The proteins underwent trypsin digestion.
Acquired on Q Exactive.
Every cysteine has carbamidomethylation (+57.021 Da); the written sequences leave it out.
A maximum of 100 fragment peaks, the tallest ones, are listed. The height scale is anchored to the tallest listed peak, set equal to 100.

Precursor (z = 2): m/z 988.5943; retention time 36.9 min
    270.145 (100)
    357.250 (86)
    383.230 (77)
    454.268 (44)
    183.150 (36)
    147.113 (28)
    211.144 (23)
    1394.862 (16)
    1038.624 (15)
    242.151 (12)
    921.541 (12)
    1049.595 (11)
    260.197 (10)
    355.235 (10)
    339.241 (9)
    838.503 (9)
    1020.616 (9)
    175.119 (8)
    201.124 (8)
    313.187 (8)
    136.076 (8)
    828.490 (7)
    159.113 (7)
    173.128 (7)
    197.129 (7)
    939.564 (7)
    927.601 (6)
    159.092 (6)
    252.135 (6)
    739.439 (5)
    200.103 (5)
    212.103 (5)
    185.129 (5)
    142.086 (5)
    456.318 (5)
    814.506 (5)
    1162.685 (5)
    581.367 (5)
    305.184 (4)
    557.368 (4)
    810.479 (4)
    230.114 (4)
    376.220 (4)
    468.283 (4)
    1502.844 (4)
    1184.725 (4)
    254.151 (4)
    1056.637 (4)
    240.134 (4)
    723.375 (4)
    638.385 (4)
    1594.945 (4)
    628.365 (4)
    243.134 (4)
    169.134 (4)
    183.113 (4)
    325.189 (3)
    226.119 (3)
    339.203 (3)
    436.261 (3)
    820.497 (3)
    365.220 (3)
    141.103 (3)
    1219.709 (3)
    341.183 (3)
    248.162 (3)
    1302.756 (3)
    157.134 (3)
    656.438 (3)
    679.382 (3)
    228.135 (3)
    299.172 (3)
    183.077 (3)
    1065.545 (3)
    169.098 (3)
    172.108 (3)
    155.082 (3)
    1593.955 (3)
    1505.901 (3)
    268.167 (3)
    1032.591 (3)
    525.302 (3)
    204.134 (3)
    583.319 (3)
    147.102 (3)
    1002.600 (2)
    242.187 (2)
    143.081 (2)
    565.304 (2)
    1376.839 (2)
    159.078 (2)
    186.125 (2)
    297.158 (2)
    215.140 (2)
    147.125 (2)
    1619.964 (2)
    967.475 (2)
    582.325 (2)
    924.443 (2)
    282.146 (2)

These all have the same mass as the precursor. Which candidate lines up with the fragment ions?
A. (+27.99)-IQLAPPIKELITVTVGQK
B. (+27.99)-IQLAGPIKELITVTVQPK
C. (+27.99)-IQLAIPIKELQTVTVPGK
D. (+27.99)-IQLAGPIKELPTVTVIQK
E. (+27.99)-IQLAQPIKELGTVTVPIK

(+27.99)-IQLAQPIKELGTVTVPIK (E).

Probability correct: 90%
Labelled peaks: y1 147.113, y2 260.197, y3 357.250, y4 456.318, y5 557.368, y6 656.438, y8 814.506, y9 927.601, y10 1056.637, y11 1184.725, y13 1394.862, y15 1593.955, b1 142.086, b2 270.145, b3 383.230, b4 454.268, b5 582.325, b6 679.382, b9 1049.595, b9^2 525.302, b10 1162.685, b11 1219.709, b15 1619.964, b15^2 810.479, y2-H2O 242.187, y3-H2O 339.241, y10-H2O 1038.624, y13-H2O 1376.839, y14-NH3 1505.901, b2-H2O 252.135, b3-H2O 365.220, b4-H2O 436.261, b5-NH3 565.304, b9-NH3 1032.591, b12-H2O 1302.756, b14-H2O 1502.844, a2 242.151, a3 355.235, LA-CO internal 157.134, GT internal 159.078, VP-CO internal 169.134, AQ-CO internal 172.108, TV-CO internal 173.128, TV-H2O internal 183.113, PI-CO internal 183.150, LA internal 185.129, VP internal 197.129, AQ internal 200.103, TV internal 201.124, PI internal 211.144, EL-CO internal 215.140, QP internal 226.119, EL internal 243.134, AQP internal 297.158, QLA internal 313.187, QPI internal 339.203, PIKE internal 468.283, PIKEL internal 581.367, PIKELG internal 638.385, y15 13C 1594.945